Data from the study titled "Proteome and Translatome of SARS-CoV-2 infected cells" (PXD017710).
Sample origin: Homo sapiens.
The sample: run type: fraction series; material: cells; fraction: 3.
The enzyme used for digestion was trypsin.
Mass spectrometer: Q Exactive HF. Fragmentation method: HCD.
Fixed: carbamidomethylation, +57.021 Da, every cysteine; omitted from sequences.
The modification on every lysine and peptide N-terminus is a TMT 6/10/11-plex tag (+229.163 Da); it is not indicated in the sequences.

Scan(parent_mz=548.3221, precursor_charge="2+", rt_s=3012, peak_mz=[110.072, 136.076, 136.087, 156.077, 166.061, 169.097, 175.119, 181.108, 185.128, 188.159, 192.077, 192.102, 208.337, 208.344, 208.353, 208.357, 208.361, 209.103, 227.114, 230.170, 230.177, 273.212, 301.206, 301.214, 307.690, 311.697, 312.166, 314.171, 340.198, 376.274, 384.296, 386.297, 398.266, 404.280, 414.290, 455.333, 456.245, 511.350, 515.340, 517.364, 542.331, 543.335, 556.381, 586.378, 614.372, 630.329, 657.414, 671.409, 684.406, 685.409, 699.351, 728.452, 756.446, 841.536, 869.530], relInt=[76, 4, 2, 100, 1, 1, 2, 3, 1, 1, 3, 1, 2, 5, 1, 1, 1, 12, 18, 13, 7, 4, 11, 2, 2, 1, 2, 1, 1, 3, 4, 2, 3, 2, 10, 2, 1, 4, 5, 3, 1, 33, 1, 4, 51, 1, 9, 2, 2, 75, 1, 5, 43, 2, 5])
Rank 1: ALEAAALAH, 99%
Calculated monoisotopic mass: 1094.6287 Da
Error: +0.9 ppm
Backbone bonds with an ion: 8 of 8
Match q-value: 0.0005
From protein: MAP kinase-activated protein kinase 2 (MAPKAPK2, P49137)
Residues: 392-400
Observed mass: 1094.630 Da
Order not shown by the fragments: none
Ion assignments: y1 156.077, y2 227.114, y3 340.198, b1 301.206, b2 414.290, b3 543.335, b4 614.372, b5 685.409, b6 756.446, b7 869.530, y2-H2O 209.103, a1 273.212, a2 386.297, a3 515.340, a4 586.378, a5 657.414, a6 728.452, a7 841.536, AL internal 185.128, LEA internal 314.171, immonium H 110.072, whole tag 230.170